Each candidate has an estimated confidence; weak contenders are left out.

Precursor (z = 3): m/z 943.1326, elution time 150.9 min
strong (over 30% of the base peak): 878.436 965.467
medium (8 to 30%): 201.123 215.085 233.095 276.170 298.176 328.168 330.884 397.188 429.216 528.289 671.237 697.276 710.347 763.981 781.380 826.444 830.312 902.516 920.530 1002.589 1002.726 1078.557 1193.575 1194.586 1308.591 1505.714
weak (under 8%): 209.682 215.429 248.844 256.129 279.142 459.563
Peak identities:
int TV 201.123
b2-18 215.085
b2 233.095
int SPA 256.129
y2 276.170
int LSP 298.176
b3-18 328.168
b4-18 429.216
b5-18 528.289
y6 710.347
y7 781.380
y8 878.436
b8-18 902.516
b8 920.530
y9 965.467
y10 1078.557
y11 1193.575
b23-17^2+ 1194.586
y12 1308.591
ID: MTLTVFKVPGETNTDDLSPASEAFTR
How sure: 90%
Alternatives: none close
Modified residues: none
Calculated monoisotopic mass: 2826.3746 Da
Precursor mass error: +0.5 ppm
Bonds covered: 10 of 25
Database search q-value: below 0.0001
Protein match: Aconitate hydratase B (acn, Q8KEY9)
Organism: Chlorobaculum tepidum

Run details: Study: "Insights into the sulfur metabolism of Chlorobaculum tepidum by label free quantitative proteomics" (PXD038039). Sampled organism(s): Chlorobaculum tepidum TLS. Recorded for this sample: material: whole cell lysate; time: 40 hours post incubation. Peptides were generated by digestion with trypsin. Dissociation method: HCD.